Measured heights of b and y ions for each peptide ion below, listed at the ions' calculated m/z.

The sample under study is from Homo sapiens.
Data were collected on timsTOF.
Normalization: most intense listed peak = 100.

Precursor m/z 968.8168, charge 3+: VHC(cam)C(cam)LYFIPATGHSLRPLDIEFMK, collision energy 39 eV
m/z=397.165 ab=32 ann=b(3)
m/z=557.196 ab=45 ann=b(4)
m/z=667.348 ab=32 ann=y(5)
m/z=670.280 ab=42 ann=b(5)
m/z=833.343 ab=8 ann=b(6)
m/z=906.477 ab=85 ann=y(16)²⁺
m/z=963.019 ab=93 ann=y(17)²⁺
m/z=980.412 ab=76 ann=b(7)
m/z=1062.037 ab=67 ann=b(18)²⁺
m/z=1093.496 ab=36 ann=b(8)
m/z=1118.085 ab=30 ann=y(19)²⁺
m/z=1174.627 ab=49 ann=y(20)²⁺
m/z=1334.658 ab=100 ann=y(22)²⁺

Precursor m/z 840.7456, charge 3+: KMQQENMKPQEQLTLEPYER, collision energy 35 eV
m/z=388.201 ab=39 ann=b(3)
m/z=564.278 ab=69 ann=y(4)
m/z=645.302 ab=37 ann=b(5)
m/z=686.821 ab=100 ann=b(11)²⁺
m/z=693.320 ab=51 ann=y(5)
m/z=750.850 ab=67 ann=b(12)²⁺
m/z=751.878 ab=65 ann=y(12)²⁺
m/z=759.345 ab=42 ann=b(6)
m/z=806.404 ab=56 ann=y(6)
m/z=807.392 ab=41 ann=b(13)²⁺
m/z=815.925 ab=73 ann=y(13)²⁺
m/z=857.916 ab=63 ann=b(14)²⁺
m/z=907.452 ab=74 ann=y(7)
m/z=978.979 ab=95 ann=b(16)²⁺
m/z=1018.481 ab=25 ann=b(8)
m/z=1020.536 ab=36 ann=y(8)
m/z=1067.018 ab=61 ann=y(17)²⁺
m/z=1131.047 ab=33 ann=y(18)²⁺
m/z=1148.595 ab=13 ann=y(9)

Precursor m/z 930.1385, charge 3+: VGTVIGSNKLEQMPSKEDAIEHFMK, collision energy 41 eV
m/z=258.145 ab=55 ann=b(3)
m/z=357.213 ab=85 ann=b(4)
m/z=470.297 ab=88 ann=b(5)
m/z=716.350 ab=100 ann=y(12)²⁺
m/z=781.871 ab=71 ann=y(13)²⁺
m/z=804.407 ab=65 ann=y(6)
m/z=966.963 ab=66 ann=y(16)²⁺
m/z=1160.059 ab=88 ann=y(20)²⁺
m/z=1266.135 ab=91 ann=y(22)²⁺
m/z=1334.641 ab=50 ann=y(11)